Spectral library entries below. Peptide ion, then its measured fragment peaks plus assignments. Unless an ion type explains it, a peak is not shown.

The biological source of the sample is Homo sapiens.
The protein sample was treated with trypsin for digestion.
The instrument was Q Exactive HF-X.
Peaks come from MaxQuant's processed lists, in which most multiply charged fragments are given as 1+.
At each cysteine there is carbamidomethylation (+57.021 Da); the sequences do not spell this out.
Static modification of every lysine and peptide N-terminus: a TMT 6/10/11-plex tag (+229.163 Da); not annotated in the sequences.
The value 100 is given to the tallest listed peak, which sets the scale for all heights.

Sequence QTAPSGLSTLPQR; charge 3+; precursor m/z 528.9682
230.171 ... 100 <tag ion>
400.231 ... 69 <y_3>
459.278 ... 57 <b_2>
175.119 ... 55 <y_1>
701.396 ... 47 <y_6>
383.205 ... 37 <y_3-NH3>
358.230 ... 28 <b_1>
614.364 ... 26 <y_5>
771.423 ... 24 <b_6>
502.320 ... 17 <a_3>
714.400 ... 17 <b_5>
226.119 ... 16 <int(PQ)>
512.305 ... 13 <b_3-H2O>
441.267 ... 12 <b_2-H2O>
286.152 ... 9 <y_2-NH3>
Confidence: very strong

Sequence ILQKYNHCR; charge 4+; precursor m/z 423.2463
230.171 ... 100 <tag ion>
175.119 ... 56 <y_1>
343.255 ... 54 <b_1>
136.076 ... 37 <imm(Y)>
456.339 ... 31 <b_2>
110.071 ... 24 <imm(H)>
315.260 ... 18 <a_1>
335.151 ... 15 <y_2>
472.209 ... 12 <y_3>
158.093 ... 11 <y_1-NH3>
471.332 ... 10 <b_4²⁺>
101.071 ... 8 <imm(Q)>
586.254 ... 8 <y_4>
112.087 ... 8 <imm(R-NH3)>
584.399 ... 7 <b_3>
318.125 ... 6 <y_2-NH3>
Confidence: very strong

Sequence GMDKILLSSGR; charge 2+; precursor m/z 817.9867
230.171 ... 100 <tag ion>
533.260 ... 55 <b_3>
175.119 ... 43 <y_1>
1116.689 ... 41 <b_6>
1003.603 ... 23 <b_5>
406.206 ... 15 <y_4>
890.519 ... 12 <b_4>
632.374 ... 11 <y_6>
112.087 ... 11 <imm(R-NH3)>
519.289 ... 11 <y_5>
287.192 ... 10 <b_1>
158.093 ... 10 <y_1-NH3>
745.458 ... 9 <y_7>
Confidence: very strong

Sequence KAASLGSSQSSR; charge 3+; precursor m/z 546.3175
230.171 ... 100 <tag ion>
175.119 ... 93 <y_1>
158.093 ... 30 <y_1-NH3>
630.473 ... 26 <a_2>
701.510 ... 23 <a_3>
658.466 ... 22 <b_2>
1160.708 ... 21 <b_8>
708.328 ... 21 <y_7>
587.429 ... 20 <b_1>
408.771 ... 19 <b_4²⁺>
559.435 ... 18 <a_1>
1142.697 ... 16 <b_8-H2O>
365.255 ... 15 <b_3²⁺>
112.087 ... 15 <imm(R-NH3)>
493.825 ... 11 <b_6²⁺>
Confidence: very strong

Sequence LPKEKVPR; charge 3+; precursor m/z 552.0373
230.171 ... 100 <tag ion>
1311.855 ... 23 <y_7>
343.255 ... 14 <b_1>
175.119 ... 10 <y_1>
315.260 ... 9 <a_1>
1294.828 ... 7 <y_7-NH3>
272.173 ... 4 <y_2>
Confidence: very strong